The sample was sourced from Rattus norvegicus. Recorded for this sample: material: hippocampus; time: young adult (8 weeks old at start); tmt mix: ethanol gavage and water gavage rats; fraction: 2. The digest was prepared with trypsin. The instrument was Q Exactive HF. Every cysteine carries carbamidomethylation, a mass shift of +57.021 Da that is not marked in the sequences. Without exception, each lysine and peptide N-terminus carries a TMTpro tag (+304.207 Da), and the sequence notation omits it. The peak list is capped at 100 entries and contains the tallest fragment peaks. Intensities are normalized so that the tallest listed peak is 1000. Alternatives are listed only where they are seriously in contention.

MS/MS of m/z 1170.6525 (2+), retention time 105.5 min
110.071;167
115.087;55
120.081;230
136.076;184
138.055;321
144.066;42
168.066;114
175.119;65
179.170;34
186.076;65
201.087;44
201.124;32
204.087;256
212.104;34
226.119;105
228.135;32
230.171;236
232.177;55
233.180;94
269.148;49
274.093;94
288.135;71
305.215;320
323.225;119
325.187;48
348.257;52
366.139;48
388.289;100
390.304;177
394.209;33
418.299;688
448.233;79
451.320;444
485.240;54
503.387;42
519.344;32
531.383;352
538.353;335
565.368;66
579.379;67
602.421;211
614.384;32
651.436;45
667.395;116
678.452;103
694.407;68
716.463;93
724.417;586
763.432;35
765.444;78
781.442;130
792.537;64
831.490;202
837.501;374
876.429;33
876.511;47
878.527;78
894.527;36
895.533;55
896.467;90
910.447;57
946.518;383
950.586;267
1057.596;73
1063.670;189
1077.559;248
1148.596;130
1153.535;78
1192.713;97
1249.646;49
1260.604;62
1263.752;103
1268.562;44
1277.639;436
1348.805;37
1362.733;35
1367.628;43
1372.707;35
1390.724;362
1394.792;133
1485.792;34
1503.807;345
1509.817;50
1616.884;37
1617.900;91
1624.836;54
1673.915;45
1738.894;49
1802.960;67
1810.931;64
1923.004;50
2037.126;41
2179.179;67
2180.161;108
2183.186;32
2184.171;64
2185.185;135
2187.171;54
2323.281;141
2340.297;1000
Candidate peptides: {"LIANDDMAELLLGESK": 0.99}
PTMs: only the fixed ones; Formula: C90[13C]14H176N20[15N]4O33S; Bonds covered: 15 of 15; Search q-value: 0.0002; Source protein: Tetratricopeptide repeat protein 7B (Ttc7b, A0A8I6A7F1)
Annotation:
2340.297 parent
418.299 b1
724.417 y4
451.320 y1
1277.639 b9
946.518 b6
837.501 y5
1390.724 b10
531.383 b2
1503.807 b11
538.353 y2
305.215 intact tag
950.586 y6
1077.559 b7
602.421 b3
831.490 b5
1063.670 y7
390.304 a1
1394.792 y10
1148.596 b8
667.395 y3
1263.752 y9
1192.713 y8
716.463 b4
896.467 y14-H2O²⁺
1802.960 b14
1260.604 b9-NH3
1624.836 y12
1923.004 y15
1509.817 y11
1249.646 a9
1738.894 y13
1673.915 b13
201.087 internal-AE
503.387 a2
1616.884 b12
1372.707 b10-H2O
1362.733 a10
1485.792 b11-H2O